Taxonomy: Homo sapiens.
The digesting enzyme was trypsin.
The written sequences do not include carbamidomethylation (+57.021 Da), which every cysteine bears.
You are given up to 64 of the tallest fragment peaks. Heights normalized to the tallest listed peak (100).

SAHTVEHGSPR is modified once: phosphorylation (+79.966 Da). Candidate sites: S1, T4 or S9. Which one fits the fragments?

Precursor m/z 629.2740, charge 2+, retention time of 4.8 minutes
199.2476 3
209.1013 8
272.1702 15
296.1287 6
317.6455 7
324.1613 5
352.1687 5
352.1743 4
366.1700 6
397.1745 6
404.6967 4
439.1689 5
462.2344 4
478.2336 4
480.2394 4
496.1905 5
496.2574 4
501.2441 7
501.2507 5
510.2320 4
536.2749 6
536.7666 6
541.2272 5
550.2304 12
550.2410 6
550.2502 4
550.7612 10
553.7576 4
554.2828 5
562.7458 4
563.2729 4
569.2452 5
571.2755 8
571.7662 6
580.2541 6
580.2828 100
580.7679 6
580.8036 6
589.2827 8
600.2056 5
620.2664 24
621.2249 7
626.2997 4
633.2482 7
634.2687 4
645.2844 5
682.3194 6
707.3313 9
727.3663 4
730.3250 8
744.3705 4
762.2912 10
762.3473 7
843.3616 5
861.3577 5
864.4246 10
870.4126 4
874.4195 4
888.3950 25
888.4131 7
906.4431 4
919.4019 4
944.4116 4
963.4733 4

With the modification on S9 there is a fit to y5 at 633.2482, y6 at 762.2912 and b7 at 762.3473; with it on T4 there is not. Looking at y5 at 633.2482, y6 at 762.2912 and b7 at 762.3473, the match is with S9, not with S1. The modification lies on S9, hence SAHTVEHGS[+79.9663]PR.

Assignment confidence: almost certain, 99%
Marked peaks: 580.2828 [precursor-H3PO4++], 888.3950 [b9-H3PO4], 620.2664 [precursor-H2O++], 272.1702 [y2], 762.2912 [y6], 864.4246 [y8-H3PO4], 209.1013 [internal AH], 762.3473 [b7], 633.2482 [y5], 536.7666 [y10-H3PO4++], 550.2410 [y9++], 496.1905 [y4], 501.2507 [y9-H3PO4++], 861.3577 [y7], 541.2272 [y9-H2O++], 439.1689 [y3], 478.2336 [b5-H2O]